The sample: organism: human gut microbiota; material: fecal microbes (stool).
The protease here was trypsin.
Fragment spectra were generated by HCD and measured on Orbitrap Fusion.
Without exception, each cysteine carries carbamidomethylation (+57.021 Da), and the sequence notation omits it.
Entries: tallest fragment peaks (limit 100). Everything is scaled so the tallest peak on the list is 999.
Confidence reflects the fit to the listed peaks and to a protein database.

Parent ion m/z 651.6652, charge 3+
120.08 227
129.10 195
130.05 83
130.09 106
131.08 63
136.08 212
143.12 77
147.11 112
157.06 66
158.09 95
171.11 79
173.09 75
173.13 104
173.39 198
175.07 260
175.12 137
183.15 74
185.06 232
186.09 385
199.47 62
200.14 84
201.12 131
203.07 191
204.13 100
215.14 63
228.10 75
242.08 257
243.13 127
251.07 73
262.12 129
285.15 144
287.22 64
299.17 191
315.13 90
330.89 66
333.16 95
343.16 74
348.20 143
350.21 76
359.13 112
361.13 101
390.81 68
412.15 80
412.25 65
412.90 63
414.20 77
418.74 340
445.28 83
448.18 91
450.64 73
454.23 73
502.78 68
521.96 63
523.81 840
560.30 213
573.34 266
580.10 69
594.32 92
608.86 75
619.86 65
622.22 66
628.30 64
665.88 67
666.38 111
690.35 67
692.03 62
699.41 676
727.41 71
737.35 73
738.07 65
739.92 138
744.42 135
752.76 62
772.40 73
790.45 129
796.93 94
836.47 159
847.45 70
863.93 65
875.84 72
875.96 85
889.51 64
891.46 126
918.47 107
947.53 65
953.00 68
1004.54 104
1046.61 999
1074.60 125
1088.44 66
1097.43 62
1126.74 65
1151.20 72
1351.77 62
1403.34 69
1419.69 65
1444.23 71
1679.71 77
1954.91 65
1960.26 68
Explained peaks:
175.12,y(1) +R
699.41,y(6)
350.21,y(6)++
836.47,y(7) +H
418.74,y(7)++
1046.61,y(9) +PL
523.81,y(9)++
573.34,y(10)++ +V
608.86,y(11)++ +A
665.88,y(12)++ +N
796.93,y(14)++ +S[+27.9949]F
847.45,y(15)++ +T
875.96,y(16)++ +G
203.07,b(2) +DS
361.13,b(4) +GT
158.09,y(1)-NH3
185.06,b(2)-H2O
242.08,b(3)-H2O
175.07,a(2)
143.12,internal AV-CO
171.11,internal AV
173.13,internal TV-CO
186.09,internal NA
201.12,internal TV
262.12,internal FN
285.15,internal NAV
333.16,internal FNA
348.20,internal PLH
448.18,internal S[+27.9949]FNA
120.08,imm F
Match: DSGTS[+27.9949]FNAVPLHPNTVLR
Estimated confidence: 85%
Monoisotopic mass: 1951.9752 Da | Precursor mass error: -0.7 ppm | Precursor neutral mass: 1951.974 Da | Order not shown by the fragments: D1-S2, S5-F6, P10-L11, P13-L17